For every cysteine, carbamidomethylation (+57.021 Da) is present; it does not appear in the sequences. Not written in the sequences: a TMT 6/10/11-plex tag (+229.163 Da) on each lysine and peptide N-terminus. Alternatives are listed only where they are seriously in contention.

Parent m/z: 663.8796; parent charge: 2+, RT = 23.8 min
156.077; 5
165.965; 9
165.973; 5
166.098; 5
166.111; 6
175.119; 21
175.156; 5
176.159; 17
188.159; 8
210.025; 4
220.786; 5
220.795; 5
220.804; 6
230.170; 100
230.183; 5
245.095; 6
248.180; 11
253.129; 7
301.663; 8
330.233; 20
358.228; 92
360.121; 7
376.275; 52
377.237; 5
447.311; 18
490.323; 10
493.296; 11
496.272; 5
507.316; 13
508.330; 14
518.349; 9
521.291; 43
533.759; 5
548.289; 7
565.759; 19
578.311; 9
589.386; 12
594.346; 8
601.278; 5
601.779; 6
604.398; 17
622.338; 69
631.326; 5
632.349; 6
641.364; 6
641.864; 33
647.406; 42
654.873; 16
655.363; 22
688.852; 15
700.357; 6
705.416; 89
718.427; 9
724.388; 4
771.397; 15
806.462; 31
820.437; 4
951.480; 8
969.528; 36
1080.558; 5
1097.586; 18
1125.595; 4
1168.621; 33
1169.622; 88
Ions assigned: 230.170 (whole tag), 358.228 (b1), 705.416 (y4), 622.338 (b3), 376.275 (y1), 521.291 (b2), 969.528 (y6), 806.462 (y5), 655.363 (parent-NH3²⁺), 330.233 (a1), 654.873 (parent-H2O²⁺), 507.316 (y2), 493.296 (a2), 951.480 (b6), 594.346 (a3), 820.437 (b5)
Leading candidate: QYTPTMK
Assignment confidence: very strong
PTMs: only the fixed ones | Formula: C54[13C]8H101N11[15N]2O16S | Error: +2.1 ppm | Explained intensity: 52% | Observed mass: 1325.745 Da

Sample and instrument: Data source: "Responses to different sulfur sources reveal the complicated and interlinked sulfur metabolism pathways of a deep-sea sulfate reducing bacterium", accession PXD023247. Sample source (organism): Oceanidesulfovibrio marinus. Sample conditions: run type: fraction series; strain: CS1; material: cells. Proteins were subjected to digestion with trypsin. Spectra were acquired by HCD fragmentation; the instrument was Q Exactive Plus.